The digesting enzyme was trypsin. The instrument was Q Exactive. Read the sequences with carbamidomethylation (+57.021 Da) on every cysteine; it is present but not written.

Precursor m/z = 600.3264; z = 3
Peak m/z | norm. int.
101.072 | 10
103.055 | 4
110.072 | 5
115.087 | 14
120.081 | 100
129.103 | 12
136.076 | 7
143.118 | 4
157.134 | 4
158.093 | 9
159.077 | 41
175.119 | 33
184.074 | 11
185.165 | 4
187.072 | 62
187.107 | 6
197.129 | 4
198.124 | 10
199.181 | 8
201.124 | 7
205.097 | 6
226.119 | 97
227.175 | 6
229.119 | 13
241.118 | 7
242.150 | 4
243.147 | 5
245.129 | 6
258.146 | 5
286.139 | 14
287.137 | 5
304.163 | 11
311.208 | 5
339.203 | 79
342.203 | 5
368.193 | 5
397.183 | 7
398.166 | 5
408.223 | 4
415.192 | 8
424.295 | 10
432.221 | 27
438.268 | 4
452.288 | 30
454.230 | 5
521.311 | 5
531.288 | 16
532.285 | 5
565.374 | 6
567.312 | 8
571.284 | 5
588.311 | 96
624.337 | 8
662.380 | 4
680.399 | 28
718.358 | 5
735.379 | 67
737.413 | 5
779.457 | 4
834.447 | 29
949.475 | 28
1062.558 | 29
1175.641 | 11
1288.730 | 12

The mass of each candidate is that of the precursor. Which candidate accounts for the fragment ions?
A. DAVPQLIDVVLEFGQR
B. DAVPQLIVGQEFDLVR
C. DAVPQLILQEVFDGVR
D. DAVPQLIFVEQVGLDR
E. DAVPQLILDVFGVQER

Which one? E, DAVPQLILDVFGVQER.

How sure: near certain
Labelled peaks: 120.081 = Imm-F; 226.119 = internal PQ; 588.311 = y5; 339.203 = internal PQL; 735.379 = y6; 187.072 = b2; 159.077 = a2; 175.119 = y1; 452.288 = internal PQLI; 1062.558 = y9; 834.447 = y7; 949.475 = y8; 680.399 = internal PQLILD; 432.221 = y3; 531.288 = y4; 286.139 = b3; 229.119 = internal LD; 1288.730 = y11; 304.163 = y2; 1175.641 = y10; 198.124 = internal PQ-28; 101.072 = Imm-Q; 158.093 = y1-17; 415.192 = y3-17; 624.337 = b6; 199.181 = internal LI-28; 201.124 = internal LD-28; 205.097 = internal FG; 565.374 = internal PQLIL; 227.175 = internal LI; 287.137 = y2-17; 342.203 = internal ILD; 737.413 = b7; 718.358 = y6-17; 571.284 = y5-17; 368.193 = y6^2+; 258.146 = a3; 438.268 = internal VPQL; 242.150 = internal QL; 197.129 = internal VP